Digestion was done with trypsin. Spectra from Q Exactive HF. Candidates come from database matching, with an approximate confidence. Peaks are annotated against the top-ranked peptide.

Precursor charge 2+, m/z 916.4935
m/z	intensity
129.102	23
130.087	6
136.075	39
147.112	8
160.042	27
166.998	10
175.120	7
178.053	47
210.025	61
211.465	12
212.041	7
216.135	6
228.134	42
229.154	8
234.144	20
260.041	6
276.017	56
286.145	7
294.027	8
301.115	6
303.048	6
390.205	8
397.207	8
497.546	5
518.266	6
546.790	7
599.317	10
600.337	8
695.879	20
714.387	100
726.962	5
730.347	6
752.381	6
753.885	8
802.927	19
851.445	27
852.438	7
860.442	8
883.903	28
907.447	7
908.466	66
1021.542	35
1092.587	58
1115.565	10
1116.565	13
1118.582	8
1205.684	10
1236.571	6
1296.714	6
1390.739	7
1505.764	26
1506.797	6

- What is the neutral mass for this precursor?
  1830.972 Da, where the mass equals 2 times (m/z − 1.00728).

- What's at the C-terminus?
  Arginine [R].

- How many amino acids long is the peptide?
  20 amino acid residues.

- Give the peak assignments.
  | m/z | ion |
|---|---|
| 175.120 | y1 +R |
| 390.205 | y4 +SGA |
| 518.266 | y6 +GA |
| 714.387 | y8 +PV |
| 851.445 | y9 +H |
| 908.466 | y10 +G |
| 1021.542 | y11 +L |
| 1092.587 | y12 +A |
| 546.790 | y12^2+ |
| 1205.684 | y13 +I |
| 1390.739 | y16 +GGA |
| 695.879 | y16^2+ |
| 1505.764 | y17 +N[Deamidated] |
| 802.927 | y18^2+ +V |
| 228.134 | b2 +LN |
| 1118.582 | b12 |
| 599.317 | y7-H2O |
| 1296.714 | b14-H2O |
| 301.115 | int. N[Deamidated]GGA |

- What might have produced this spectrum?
  LNVN[Deamidated]GGAIALGHPVGASGAR
Estimated confidence: firm

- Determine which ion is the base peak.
  Identity of m/z 714.387: y8 - the last 8 residues (PVGASGAR), charge 1+.

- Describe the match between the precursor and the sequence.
  The error is +1.3 ppm relative to the theoretical m/z of 916.4923.

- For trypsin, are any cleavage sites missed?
  Missed cleavages: none.

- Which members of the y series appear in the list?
  y1, y4, y6, y8, y9, y10, y11, y12, y13, y16, y17 and y18.